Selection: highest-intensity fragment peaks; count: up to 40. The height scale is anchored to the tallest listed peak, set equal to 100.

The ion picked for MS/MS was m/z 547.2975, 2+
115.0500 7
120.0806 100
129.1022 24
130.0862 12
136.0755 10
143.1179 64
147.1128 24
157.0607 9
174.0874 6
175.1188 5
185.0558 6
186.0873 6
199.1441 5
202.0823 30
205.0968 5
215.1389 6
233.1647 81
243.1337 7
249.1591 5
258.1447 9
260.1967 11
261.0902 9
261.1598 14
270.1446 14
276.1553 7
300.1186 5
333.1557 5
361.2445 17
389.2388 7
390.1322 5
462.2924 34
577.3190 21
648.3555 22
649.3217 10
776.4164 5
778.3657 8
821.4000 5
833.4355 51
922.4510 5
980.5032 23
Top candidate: IFGQAN(+0.98)TTLK
Chance of being right: 99%
Formula: C49H80N12O16
Theoretical neutral mass: 1092.5815 Da
Precursor error: -1.0 ppm
Explained intensity: 66%
Source protein: Long-chain-fatty-acid--CoA ligase 1 (ACSL1, P33121)
Residues: 377-386
Observed mass: 1092.580 Da
Order taken from the database: none
Fragment matches:
- immonium F, 120.0806
- a2, 233.1647
- y8, 833.4355
- y4, 462.2924
- y1, 147.1128
- y1-H2O, 129.1022
- y9, 980.5032
- y6, 648.3555
- y5, 577.3190
- y3, 361.2445
- b2, 261.1598
- y1-NH3, 130.0862
- y2, 260.1967
- int GQ, 186.0873
- int TL, 215.1389
- int FGQ, 333.1557
- int FG, 205.0968
- y7, 776.4164

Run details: Species of origin: Homo sapiens. Sample details: clinical group: histologically normal; time: adult; material: liver; extract: basic reversed-phase peptide fractionation; method: basic reversed-phase fractionation, LTQ Orbitrap Elite; fraction: 21. Enzyme used for proteolysis: trypsin. The method of fragmentation was HCD.